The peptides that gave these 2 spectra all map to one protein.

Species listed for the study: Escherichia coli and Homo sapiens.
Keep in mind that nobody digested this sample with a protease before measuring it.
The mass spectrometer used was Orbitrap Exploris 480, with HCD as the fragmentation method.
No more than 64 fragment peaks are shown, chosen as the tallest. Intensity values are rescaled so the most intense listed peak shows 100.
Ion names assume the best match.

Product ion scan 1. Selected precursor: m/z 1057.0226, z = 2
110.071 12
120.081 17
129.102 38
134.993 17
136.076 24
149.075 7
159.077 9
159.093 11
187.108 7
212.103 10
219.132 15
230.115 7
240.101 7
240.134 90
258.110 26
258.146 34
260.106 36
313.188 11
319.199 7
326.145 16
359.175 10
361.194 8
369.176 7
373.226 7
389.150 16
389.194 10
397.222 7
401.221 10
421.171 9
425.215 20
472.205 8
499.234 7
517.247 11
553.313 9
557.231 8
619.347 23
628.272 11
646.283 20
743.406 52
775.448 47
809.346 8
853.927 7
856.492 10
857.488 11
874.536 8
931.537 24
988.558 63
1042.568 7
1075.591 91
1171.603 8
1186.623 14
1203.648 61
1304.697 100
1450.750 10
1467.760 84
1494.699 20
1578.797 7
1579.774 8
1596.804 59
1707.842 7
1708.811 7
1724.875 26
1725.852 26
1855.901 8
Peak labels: 219.13 (y2 +SL), 619.35 (y6), 775.45 (y7 +R), 931.54 (y9 +GV), 988.56 (y10 +G), 1075.59 (y11 +S), 1203.65 (y12 +Q), 1304.70 (y13 +T), 1467.76 (y14 +Y), 1596.80 (y15 +E), 1724.88 (y16 +Q), 1855.90 (y17 +M), 159.08 (b2 +AS), 258.15 (b3 +V), 517.25 (b5 +MQ), 646.28 (b6 +E), 809.35 (b7 +Y), 1494.70 (b14), 857.49 (y8-NH3), 1186.62 (y12-NH3), 1450.75 (y14-NH3), 1578.80 (y15-H2O), 1579.77 (y15-NH3), 1707.84 (y16-NH3), 853.93 (y16-H2O²⁺), 240.13 (b3-H2O), 499.23 (b5-H2O), 628.27 (b6-H2O), 187.11 (internal-SV), 212.10 (internal-TQ-H2O), 230.12 (internal-TQ), 258.11 (internal-QE), 260.11 (internal-MQ), 359.18 (internal-VMQ), 389.15 (internal-MQE), 401.22 (internal-PFGV), 421.17 (internal-QEY), 120.08 (F immonium), 136.08 (Y immonium)
ID: ASVMQEYTQSGGVRPFGVSL (0.99)

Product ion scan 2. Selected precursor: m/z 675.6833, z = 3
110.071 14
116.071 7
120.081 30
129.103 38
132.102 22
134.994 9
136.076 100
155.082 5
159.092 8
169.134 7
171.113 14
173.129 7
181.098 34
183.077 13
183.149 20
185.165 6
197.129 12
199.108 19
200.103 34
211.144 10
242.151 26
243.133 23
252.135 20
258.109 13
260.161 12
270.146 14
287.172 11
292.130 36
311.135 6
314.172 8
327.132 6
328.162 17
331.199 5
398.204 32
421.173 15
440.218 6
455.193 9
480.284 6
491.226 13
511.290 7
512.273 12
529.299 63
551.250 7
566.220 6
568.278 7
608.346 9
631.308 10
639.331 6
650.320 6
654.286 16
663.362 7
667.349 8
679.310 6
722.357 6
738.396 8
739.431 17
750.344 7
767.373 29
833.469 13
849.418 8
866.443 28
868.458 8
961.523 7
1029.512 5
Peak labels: 132.10 (y1 +L), 260.16 (y2 +Q), 331.20 (y3 +A), 529.30 (y5 +PT), 739.43 (y7 +PI), 200.10 (b2 +AQ), 328.16 (b3 +Q), 491.23 (b4 +Y), 654.29 (b5 +Y), 767.37 (b6 +L), 866.44 (b7 +V), 1029.51 (b8 +Y), 242.15 (y2-H2O), 243.13 (y2-NH3), 314.17 (y3-NH3), 511.29 (y5-H2O), 512.27 (y5-NH3), 183.08 (b2-NH3), 311.14 (b3-NH3), 750.34 (b6-NH3), 849.42 (b7-NH3), 171.11 (internal-PT-CO), 181.10 (internal-PT-H2O), 183.15 (internal-PI-CO), 199.11 (internal-PT), 211.14 (internal-PI), 252.14 (internal-PTA-H2O), 258.11 (internal-QE), 270.15 (internal-PTA), 292.13 (internal-QY), 327.13 (internal-YY), 398.20 (internal-PTAQ), 421.17 (internal-YQE), 440.22 (internal-YYL), 455.19 (internal-QYY), 480.28 (internal-PIPTA), 568.28 (internal-QYYL), 608.35 (internal-PIPTAQ), 136.08 (Y immonium)
ID: AQQYYLVYQEPIPTAQL (0.99)

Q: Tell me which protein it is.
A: Proteasome subunit alpha type-2 (PSMA2, P25787, Homo sapiens).

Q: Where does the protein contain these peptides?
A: AQQYYLVYQEPIPTAQL (94-110), ASVMQEYTQSGGVRPFGVSL (115-134).

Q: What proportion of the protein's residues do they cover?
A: 16% coverage, from 37 of 234 residues.